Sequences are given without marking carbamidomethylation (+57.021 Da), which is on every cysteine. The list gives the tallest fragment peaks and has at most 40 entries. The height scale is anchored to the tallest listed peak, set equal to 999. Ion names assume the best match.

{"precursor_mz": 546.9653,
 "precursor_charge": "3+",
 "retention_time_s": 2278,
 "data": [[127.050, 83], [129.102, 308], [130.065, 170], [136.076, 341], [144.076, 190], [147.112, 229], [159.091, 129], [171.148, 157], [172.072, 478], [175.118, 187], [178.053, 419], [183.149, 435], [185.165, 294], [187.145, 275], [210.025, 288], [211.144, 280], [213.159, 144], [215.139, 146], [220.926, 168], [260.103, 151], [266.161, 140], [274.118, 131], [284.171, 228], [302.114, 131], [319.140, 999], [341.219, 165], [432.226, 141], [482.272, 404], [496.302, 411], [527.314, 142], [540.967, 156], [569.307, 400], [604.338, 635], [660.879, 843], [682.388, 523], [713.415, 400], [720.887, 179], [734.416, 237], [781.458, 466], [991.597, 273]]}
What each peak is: 147.112 (y1), 284.171 (y2), 482.272 (y4), 569.307 (y5), 682.388 (y6), 781.458 (y7), 991.597 (y9), 496.302 (y9++), 604.338 (y11++), 660.879 (y12++), 734.416 (y13++), 172.072 (b2), 319.140 (b3), 432.226 (b4), 129.102 (y1-H2O), 266.161 (y2-H2O), 302.114 (b3-NH3), 144.076 (a2), 540.967 (precursor-H2O+++), 183.149 (internal-PI-CO), 185.165 (internal-IV-CO), 187.145 (internal-IT-CO), 211.144 (internal-PI), 213.159 (internal-IV), 215.139 (internal-IT)
Candidate sequences: {"NGFITDPIVLSPTHK": "99%"}
Modifications: none
Formula: C75H119N19O22
Mass error: -2.2 ppm
Bond coverage: 10 of 14
Protein match: Inosine-5'-monophosphate dehydrogenase (impdh, Q54QQ0)
Protein positions: 118-132
Precursor neutral mass: 1637.874 Da
Order not shown by the fragments: N1-G2, T5-D6, P7-I8, P12-T13

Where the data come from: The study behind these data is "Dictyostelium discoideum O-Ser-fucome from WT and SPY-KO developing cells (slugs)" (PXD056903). The sample under study is from Dictyostelium discoideum. Digestion: trypsin. The measurements used Q Exactive Plus as the mass spectrometer and HCD for fragmentation.